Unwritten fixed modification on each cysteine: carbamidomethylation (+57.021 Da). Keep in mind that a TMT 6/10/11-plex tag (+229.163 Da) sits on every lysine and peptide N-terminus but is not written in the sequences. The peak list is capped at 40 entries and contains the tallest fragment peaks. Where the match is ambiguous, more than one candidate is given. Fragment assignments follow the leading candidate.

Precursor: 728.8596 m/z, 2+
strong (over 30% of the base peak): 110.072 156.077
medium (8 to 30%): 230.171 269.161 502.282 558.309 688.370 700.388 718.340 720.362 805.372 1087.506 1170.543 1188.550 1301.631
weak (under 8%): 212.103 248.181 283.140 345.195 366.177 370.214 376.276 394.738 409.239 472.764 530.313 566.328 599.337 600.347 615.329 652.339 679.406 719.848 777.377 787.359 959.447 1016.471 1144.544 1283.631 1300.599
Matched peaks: imm(H) 110.072, y1 156.077, internal PGG 212.103, cleaved tag 230.171, y2 269.161, internal PGGA 283.140, b1 345.195, a3 530.313, b3 558.309, y7 652.339, b4 718.340, parent-H2O²⁺ 719.848, a5 777.377, b5-H2O 787.359, b5 805.372, b7 959.447, b8 1016.471, b9 1087.506, b10-H2O 1170.543, b10 1188.550, b11-H2O 1283.631, b11 1301.631
Call: DNVCSPGGATIH
Probability correct: 99%
Other candidates: none in contention
Calculated mass: 1455.6979 Da | Backbone bonds with an ion: 9 of 11 | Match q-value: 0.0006 | Precursor neutral mass: 1455.705 Da | Peptide ends: one end was not made by the enzyme

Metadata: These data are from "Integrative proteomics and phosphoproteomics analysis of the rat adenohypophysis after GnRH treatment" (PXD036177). Organism: Rattus norvegicus. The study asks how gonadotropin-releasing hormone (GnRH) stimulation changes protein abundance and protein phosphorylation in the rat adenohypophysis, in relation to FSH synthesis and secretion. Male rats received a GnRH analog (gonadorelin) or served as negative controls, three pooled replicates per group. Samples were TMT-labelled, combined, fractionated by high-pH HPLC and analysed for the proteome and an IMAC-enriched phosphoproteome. Conditions of this sample: material: adenohypophysis; multiplexed conditions: negative control and GnRH (gonadorelin) treated. The digesting enzyme was trypsin. Spectra were recorded on Q Exactive HF using HCD fragmentation.